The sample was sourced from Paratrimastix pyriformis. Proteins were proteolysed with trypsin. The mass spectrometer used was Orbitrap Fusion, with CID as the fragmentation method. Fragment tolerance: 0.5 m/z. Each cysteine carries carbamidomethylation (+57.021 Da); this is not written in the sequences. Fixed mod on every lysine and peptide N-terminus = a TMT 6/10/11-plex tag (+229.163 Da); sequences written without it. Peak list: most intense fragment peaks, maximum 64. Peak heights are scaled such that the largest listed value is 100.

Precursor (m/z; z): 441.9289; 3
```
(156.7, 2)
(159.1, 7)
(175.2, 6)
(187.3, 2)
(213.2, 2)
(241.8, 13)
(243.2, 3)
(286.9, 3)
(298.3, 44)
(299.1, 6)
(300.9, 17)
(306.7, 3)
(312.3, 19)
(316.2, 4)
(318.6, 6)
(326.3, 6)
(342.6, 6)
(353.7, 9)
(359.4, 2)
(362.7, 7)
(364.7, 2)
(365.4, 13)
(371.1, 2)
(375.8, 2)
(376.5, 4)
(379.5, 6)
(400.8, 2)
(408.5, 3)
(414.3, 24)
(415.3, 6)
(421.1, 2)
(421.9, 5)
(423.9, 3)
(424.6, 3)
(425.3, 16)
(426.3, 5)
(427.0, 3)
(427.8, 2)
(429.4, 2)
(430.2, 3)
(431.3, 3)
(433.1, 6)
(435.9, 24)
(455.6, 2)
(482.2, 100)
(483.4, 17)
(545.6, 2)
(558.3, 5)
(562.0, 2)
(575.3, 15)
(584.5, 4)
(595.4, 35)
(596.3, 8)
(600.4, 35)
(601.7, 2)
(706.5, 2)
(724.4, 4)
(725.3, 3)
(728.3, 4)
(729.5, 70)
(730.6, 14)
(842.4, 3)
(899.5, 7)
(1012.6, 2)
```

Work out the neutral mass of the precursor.
1322.765 Da, the result of (m/z minus 1.00728) times 3.

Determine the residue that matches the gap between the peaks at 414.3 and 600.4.
For a gap of 186.1, the match is tryptophan (W), with residue mass 186.1.

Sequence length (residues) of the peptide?
A total of 9 residues.

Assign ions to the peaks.
175.2 = y1 +R, 312.3 = y2 +H, 156.7 = y2²⁺, 425.3 = y3 +L, 213.2 = y3²⁺, 482.2 = y4 +G, 241.8 = y4²⁺, 595.4 = y5 +L, 298.3 = y5²⁺, 724.4 = y6 +E, 362.7 = y6²⁺, 414.3 = b2 +AI, 600.4 = b3 +W, 300.9 = b3²⁺, 729.5 = b4 +E, 365.4 = b4²⁺, 421.9 = b5²⁺ +L, 899.5 = b6 +G, 1012.6 = b7 +L, 575.3 = b8²⁺ +H, 353.7 = y6-H2O²⁺, 435.9 = p-H2O³⁺, 159.1 = imm(W), 415.3 = b2 isotope, 426.3 = y3 isotope, 483.4 = y4 isotope, 596.3 = y5 isotope, 730.6 = b4 isotope

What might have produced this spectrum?
AIWELGLHR
Certainty: 99%

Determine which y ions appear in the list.
y1, y2, y3, y4, y5 and y6.

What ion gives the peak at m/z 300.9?
mz=300.9; ion=b3²⁺; description=the first 3 residues (AIW), charge 2+

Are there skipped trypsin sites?
Zero.